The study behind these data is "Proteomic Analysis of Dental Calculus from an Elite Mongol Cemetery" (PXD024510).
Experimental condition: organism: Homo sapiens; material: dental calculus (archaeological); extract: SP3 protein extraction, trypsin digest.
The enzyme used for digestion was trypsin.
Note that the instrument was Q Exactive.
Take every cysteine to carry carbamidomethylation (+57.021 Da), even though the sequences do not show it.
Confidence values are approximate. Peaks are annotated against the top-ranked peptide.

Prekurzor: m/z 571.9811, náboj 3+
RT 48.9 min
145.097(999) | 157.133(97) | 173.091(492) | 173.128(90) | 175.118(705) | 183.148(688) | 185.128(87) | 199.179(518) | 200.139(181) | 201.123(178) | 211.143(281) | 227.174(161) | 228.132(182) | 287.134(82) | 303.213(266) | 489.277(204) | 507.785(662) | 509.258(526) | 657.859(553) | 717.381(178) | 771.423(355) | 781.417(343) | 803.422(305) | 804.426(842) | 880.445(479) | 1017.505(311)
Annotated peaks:
175.118  y1
303.213  y2
489.277  y4
717.381  y6
880.445  y7
1017.505  y8
509.258  y8++
657.859  y11++
771.423  y13++
173.091  b2
287.134  b3
145.097  a2
157.133  int. IA-CO
185.128  int. IA
199.179  int. LL-CO
200.139  int. NI-CO
227.174  int. LL
228.132  int. NI
Possible sequences:
#1 TANIALLHYIDGEKR (99%)
Elemental formula: C76H124N22O23 | Matched intensity: 65% | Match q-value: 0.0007 | Residues whose order the peaks leave open: T1-A2, A5-L7, I10-D11, G12-E13